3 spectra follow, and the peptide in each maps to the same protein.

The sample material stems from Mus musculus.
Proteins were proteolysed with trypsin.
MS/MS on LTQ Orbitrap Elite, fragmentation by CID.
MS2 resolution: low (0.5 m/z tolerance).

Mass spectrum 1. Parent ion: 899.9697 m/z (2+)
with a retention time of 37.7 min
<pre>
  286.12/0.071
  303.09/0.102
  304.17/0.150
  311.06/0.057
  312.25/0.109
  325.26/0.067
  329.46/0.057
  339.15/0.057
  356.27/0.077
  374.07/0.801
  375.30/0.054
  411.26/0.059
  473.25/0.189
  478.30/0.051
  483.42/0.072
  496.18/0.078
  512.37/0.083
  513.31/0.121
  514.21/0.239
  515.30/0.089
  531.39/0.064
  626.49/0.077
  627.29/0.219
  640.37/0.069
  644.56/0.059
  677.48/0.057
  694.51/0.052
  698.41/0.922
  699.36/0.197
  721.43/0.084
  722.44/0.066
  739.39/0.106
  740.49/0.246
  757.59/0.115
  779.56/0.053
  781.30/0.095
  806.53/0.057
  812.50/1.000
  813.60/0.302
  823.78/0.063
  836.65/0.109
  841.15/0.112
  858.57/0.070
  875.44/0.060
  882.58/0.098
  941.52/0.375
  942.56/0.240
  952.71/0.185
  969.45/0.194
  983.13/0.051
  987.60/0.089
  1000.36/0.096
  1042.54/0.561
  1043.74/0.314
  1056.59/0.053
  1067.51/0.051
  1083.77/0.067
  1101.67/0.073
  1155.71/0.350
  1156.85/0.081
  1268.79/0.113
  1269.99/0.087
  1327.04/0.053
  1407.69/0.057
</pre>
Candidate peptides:
1) QVTSDLLTENPQVAQR (almost certain, 99%)
What each peak is: 286.12 y2-NH3, 303.09 y2, 311.06 b3-H2O, 312.25 b3-NH3, 329.46 b3, 356.27 y3-H2O, 374.07 y3, 473.25 y4, 513.31 b5-H2O, 514.21 b5-NH3, 515.30 b5-NH3 13C, 531.39 b5, 627.29 b6-NH3, 644.56 b6, 698.41 y6, 699.36 y6 13C, 739.39 b7-H2O, 740.49 b7-NH3, 757.59 b7, 812.50 y7, 813.60 y7 13C, 858.57 b8, 941.52 y8, 942.56 y8 13C, 969.45 b9-H2O, 987.60 b9, 1042.54 y9, 1043.74 y9 13C, 1101.67 b10, 1155.71 y10, 1156.85 y10 13C, 1268.79 y11, 1269.99 y11 13C, 1407.69 b13-H2O

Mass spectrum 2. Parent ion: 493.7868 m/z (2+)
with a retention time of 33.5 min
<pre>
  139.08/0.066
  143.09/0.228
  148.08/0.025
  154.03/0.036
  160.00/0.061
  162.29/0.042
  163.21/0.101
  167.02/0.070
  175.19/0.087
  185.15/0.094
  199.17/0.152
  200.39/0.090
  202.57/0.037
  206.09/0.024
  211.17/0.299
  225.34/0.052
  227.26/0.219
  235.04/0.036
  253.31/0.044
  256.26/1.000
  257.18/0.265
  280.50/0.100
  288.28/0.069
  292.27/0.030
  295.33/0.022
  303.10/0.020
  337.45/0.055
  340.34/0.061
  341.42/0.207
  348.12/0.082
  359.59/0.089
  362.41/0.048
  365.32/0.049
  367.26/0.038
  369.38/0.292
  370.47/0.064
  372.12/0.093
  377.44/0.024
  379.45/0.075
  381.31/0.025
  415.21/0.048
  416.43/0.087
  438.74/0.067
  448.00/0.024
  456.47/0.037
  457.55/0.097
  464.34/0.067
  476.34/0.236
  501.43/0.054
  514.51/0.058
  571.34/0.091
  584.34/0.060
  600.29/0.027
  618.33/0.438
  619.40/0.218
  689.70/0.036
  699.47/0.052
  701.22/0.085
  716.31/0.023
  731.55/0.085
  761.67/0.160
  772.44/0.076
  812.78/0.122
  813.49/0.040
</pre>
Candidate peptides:
1) AALLSDQLR (almost certain, 99%)
What each peak is: 143.09 b2, 175.19 y1, 256.26 b3, 288.28 y2, 369.38 b4, 370.47 b4 13C, 416.43 y3, 456.47 b5, 571.34 b6, 618.33 y5, 619.40 y5 13C, 699.47 b7, 731.55 y6, 812.78 b8

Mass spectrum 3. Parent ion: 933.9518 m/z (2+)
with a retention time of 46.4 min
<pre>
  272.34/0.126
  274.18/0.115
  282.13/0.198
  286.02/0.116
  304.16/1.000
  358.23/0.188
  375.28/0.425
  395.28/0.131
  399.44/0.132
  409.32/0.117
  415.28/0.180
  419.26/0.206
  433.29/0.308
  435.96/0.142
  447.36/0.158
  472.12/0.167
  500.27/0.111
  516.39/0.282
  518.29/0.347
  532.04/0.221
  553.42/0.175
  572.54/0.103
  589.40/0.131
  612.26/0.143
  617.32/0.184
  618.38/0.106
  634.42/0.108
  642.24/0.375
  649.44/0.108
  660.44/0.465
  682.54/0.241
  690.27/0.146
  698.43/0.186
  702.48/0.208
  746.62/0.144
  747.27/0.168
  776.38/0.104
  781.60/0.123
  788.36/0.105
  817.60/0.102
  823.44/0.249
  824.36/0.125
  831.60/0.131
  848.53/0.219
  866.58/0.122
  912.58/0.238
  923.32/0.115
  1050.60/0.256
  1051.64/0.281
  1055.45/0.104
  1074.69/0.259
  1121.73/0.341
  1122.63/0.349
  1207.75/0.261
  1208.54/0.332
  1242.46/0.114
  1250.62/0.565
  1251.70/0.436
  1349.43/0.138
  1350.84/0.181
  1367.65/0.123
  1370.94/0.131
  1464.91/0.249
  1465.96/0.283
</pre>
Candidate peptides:
1) VM[Oxidation]GVDVEALNYQVEER (almost certain, 99%)
What each peak is: 304.16 b3 or y2, 375.28 a4, 415.28 y3-H2O, 433.29 y3, 500.27 b5-H2O, 518.29 b5, 589.40 a6, 617.32 b6, 660.44 y5, 823.44 y6, 824.36 y6 13C, 912.58 b9-H2O, 1050.60 y8, 1121.73 y9, 1207.75 b11, 1250.62 y10, 1251.70 y10 13C

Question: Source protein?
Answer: RIB43A-like with coiled-coils protein 1 (Ribc1, Q9D0B8).

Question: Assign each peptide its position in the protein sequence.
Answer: VMGVDVEALNYQVEER (37-52), AALLSDQLR (181-189), QVTSDLLTENPQVAQR (247-262).

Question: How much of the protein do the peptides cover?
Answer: Of the 379 residues in the protein, the peptides cover 41, or 11%.